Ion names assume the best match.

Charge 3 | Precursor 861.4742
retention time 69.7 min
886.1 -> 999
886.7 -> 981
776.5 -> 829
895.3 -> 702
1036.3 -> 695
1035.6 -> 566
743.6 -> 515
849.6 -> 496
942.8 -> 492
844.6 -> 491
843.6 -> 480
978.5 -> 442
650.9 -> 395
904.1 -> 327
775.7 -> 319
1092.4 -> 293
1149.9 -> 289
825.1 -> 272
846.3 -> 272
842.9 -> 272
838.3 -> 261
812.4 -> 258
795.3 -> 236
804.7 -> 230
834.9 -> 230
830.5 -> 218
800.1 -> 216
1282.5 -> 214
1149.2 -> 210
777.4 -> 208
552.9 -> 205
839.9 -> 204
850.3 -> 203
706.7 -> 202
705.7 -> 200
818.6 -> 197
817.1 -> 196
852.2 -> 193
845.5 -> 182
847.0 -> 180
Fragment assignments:
y7	776.5
y10(2+) +KTV	552.9
y12(2+) +PV	650.9
y14(2+) +GQ	743.6
y15(2+) +I	800.1
y17(2+) +GD	886.1
y18(2+) +I	942.8
y19(2+) +A	978.5
y20(2+) +D	1035.6
y21(2+) +L	1092.4
y22(2+) +N	1149.2
b8	812.4
b13	1282.5
b18(2+)	904.1
y7+i	777.4
Rank 1: ATLNLDAIGDIGQPVKTVANTTTIR
Probability correct: 0.99
Could also be: none
Modified residues: none
Formula: C111H192N32O38
Monoisotopic mass: 2581.4075 Da
Precursor error: -2.6 ppm
Share of listed intensity explained: 43%
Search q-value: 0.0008
Precursor neutral mass: 2581.401 Da
Residues the ladder does not order: A1-L3, G9-D10, G12-Q13, P14-V15, K16-V18, A19-R25

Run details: The sample was taken from Magallana gigas. Conditions of this sample: material: gill mitochondria. The enzyme used for digestion was trypsin. Fragmentation method: CID. Fragment tolerance: 0.5 m/z.